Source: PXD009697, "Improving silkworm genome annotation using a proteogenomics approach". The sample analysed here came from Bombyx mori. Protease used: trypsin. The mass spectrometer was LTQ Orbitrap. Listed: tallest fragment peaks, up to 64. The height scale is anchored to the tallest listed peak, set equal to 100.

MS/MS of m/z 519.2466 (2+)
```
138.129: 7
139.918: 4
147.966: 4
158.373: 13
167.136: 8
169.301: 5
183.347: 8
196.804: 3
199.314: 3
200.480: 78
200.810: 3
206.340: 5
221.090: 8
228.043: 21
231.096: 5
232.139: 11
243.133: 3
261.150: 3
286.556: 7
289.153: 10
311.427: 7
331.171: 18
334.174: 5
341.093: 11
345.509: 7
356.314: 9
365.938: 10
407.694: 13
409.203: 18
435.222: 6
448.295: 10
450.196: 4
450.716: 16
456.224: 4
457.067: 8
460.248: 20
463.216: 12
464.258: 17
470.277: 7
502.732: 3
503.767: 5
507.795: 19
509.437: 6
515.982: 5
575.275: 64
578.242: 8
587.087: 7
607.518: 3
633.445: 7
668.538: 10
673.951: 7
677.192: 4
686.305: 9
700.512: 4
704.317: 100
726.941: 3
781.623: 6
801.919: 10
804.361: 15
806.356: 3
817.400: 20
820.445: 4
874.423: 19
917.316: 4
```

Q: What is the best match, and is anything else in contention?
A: YGIEDQ(deam)VGR [98%]

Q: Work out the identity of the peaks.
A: y2 232.14, y4 460.25, y5 575.28, y6 704.32, y7 817.40, y7^2+ 409.20, y8 874.42, b2 221.09, b3 334.17, b4 463.22, b5 578.24, b7 806.36, y6-18 686.31, a4 435.22

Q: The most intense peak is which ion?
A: m/z 704.317 is y6: the last 6 residues (EDQVGR), charge 1+.

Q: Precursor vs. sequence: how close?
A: Theoretical m/z 519.2485; mass error -3.7 ppm.

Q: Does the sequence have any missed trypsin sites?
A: The peptide contains none.